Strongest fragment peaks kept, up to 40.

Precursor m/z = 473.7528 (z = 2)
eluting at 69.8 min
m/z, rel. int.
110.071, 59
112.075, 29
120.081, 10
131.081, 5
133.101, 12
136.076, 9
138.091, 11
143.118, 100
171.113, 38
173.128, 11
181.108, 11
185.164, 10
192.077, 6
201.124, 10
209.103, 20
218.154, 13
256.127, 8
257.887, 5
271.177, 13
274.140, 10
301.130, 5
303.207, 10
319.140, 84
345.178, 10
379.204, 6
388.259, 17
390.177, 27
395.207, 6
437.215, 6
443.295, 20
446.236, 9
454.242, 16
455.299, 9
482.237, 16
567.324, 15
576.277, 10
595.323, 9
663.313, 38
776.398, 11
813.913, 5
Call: AVISSVAHY
Match confidence: 0.99
Mods: none
Molecular formula: C43H67N11O13
Precursor mass error: -1.0 ppm
Intensity explained: 65%
Bond coverage: 5 of 8
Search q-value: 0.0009
Annotation: y2+ at 319.140 | y3+ at 390.177 | y5+ at 576.277 | y6+ at 663.313 | y7+ at 776.398 | b2+ at 171.113 | y2-H2O+ at 301.130 | a2+ at 143.118 | internal-IS-CO at 173.128 | internal-AH-CO at 181.108 | internal-IS at 201.124 | internal-AH at 209.103 | internal-SSV-H2O at 256.127 | internal-SSV at 274.140 | internal-SSVA at 345.178 | internal-SVAH at 395.207 | Imm-H at 110.071 | Imm-Y at 136.076

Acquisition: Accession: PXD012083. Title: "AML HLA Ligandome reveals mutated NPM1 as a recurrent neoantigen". Organism of origin: Homo sapiens. The sample: material: peripheral blood mononuclear cells; clinical group: acute myeloid leukemia; extract: HLA-bound peptides (immunoprecipitation). Digestion protocol: none (no protease). The fragmentation method was HCD.